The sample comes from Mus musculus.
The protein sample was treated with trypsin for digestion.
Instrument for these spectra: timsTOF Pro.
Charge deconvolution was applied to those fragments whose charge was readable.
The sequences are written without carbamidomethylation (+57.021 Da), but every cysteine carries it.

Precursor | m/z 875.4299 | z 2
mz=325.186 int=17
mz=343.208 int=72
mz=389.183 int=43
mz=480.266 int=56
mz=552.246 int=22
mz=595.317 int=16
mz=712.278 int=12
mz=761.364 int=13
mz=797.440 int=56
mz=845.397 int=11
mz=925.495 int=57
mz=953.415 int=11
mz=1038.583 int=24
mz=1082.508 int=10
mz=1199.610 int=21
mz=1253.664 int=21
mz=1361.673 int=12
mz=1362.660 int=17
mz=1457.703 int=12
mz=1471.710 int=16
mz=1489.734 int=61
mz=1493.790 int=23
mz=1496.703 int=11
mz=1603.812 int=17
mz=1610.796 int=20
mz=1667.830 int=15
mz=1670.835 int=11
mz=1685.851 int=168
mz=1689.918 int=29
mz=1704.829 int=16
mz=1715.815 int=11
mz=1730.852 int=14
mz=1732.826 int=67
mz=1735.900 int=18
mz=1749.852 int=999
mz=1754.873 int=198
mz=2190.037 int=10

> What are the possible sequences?
M(ox)LQYCLQGLFHPAR
Probability correct: 99%

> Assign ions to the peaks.
- y_3, 343.208
- y_4, 480.266
- y_7, 797.440
- y_8, 925.495
- y_9, 1038.583
- y_11, 1361.673
- y_12, 1489.734
- b_3, 389.183
- b_4, 552.246
- b_5, 712.278
- b_7, 953.415
- b_3-CH4SO, 325.186
- b_6-CH4SO, 761.364
- parent, 1749.852

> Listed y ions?
y3, y4, y7, y8, y9, y11 and y12.

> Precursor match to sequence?
The mass error is -2.2 ppm, as the calculated m/z is 875.4318.

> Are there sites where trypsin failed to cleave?
None present.